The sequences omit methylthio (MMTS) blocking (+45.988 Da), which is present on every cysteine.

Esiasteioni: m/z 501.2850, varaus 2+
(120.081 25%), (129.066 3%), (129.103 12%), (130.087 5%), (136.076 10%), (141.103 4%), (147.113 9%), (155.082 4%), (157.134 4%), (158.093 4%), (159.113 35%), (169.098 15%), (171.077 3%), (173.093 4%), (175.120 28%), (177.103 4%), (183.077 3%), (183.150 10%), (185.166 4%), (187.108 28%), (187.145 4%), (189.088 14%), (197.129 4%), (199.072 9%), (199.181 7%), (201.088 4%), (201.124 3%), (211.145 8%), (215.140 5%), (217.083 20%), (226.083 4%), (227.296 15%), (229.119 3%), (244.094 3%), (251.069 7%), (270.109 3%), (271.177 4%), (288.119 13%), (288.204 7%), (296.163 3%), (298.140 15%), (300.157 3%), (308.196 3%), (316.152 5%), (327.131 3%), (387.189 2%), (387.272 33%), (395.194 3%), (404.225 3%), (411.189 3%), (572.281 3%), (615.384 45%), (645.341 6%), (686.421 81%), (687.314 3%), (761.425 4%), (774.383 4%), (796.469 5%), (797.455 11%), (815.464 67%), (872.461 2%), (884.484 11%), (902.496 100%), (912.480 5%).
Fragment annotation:
175.120 → y1+
288.204 → y2+
387.272 → y3+
615.384 → y5+
308.196 → y5++
686.421 → y6+
815.464 → y7+
902.496 → y8+
187.108 → b2+
316.152 → b3+
387.189 → b4+
158.093 → y1-NH3+
271.177 → y2-NH3+
797.455 → y7-H2O+
884.484 → y8-H2O+
169.098 → b2-H2O+
298.140 → b3-H2O+
159.113 → a2+
173.093 → EA-CO internal
183.077 → EA-H2O internal
189.088 → SE-CO internal
199.072 → SE-H2O internal
201.088 → EA internal
201.124 → LD-CO internal
217.083 → SE internal
229.119 → LD internal
270.109 → SEA-H2O internal
288.119 → SEA internal
300.157 → ALD internal
Proposed sequence: VSEALDVLR
Assignment confidence: 99%
Mods: none; Matched intensity: 74%; Residues whose order the peaks leave open: L5-D6

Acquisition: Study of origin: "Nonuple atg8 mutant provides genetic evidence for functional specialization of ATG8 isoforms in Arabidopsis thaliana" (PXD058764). Species of origin: Arabidopsis thaliana. Recorded for this sample: strain: Col-0; material: seedlings, 7-day-old; extract: streptavidin pull-down of biotinylated proteins, on-bead trypsin digest. Cleaved with trypsin. Note that the data were acquired on Orbitrap Exploris 480 with HCD fragmentation.